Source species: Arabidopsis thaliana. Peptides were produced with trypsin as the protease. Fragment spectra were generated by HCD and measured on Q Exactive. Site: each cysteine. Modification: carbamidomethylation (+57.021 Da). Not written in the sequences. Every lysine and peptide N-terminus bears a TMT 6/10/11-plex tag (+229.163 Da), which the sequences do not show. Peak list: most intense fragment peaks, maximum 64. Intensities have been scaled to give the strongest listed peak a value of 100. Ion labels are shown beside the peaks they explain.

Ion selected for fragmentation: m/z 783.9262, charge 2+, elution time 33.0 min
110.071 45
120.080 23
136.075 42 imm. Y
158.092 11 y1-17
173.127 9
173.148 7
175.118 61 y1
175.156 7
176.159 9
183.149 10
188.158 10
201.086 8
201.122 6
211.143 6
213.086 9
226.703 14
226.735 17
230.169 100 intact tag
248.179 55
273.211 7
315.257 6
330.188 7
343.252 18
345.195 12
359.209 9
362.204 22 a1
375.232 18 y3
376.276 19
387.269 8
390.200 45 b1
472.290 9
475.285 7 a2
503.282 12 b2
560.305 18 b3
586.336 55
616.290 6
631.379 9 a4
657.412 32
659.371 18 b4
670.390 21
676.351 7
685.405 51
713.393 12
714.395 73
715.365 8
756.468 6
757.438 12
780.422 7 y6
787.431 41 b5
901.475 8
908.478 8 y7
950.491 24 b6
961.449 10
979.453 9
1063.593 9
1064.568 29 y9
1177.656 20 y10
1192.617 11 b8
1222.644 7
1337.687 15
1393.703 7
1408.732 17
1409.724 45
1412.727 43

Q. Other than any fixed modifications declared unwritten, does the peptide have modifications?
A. Modifications to report: none.

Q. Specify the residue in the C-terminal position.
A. Arginine, i.e. R.

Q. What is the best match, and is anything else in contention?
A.
1. CIGVQYLESIR: very strong, 99%